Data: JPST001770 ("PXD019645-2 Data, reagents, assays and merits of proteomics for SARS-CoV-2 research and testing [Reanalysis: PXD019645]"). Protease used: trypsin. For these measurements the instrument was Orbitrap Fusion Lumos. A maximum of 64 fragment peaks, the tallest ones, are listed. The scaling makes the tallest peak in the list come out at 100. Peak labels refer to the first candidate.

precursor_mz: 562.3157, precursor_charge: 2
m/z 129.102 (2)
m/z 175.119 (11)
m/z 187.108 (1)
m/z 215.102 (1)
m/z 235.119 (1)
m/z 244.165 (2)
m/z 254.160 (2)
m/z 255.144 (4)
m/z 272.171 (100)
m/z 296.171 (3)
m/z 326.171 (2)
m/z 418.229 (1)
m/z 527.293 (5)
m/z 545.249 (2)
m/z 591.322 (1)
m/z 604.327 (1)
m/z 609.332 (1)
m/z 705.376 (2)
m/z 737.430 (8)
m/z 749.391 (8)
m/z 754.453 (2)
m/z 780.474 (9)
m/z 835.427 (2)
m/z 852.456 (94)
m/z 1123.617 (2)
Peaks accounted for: 175.119 y1, 187.108 a2, 215.102 b2, 254.160 y2-H2O, 255.144 y2-NH3, 272.171 y2, 326.171 internal PID, 527.293 b5, 737.430 b7, 835.427 b8-NH3, 852.456 b8, 1123.617 precursor
Assignment: DVVGRPIDPR
How sure: 99%
Competing matches: n/a
Chemical formula: C48H82N16O15
Intensity explained: 86%
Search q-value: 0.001
Residues whose order the peaks leave open: D1-V2, V3-R5, P6-I7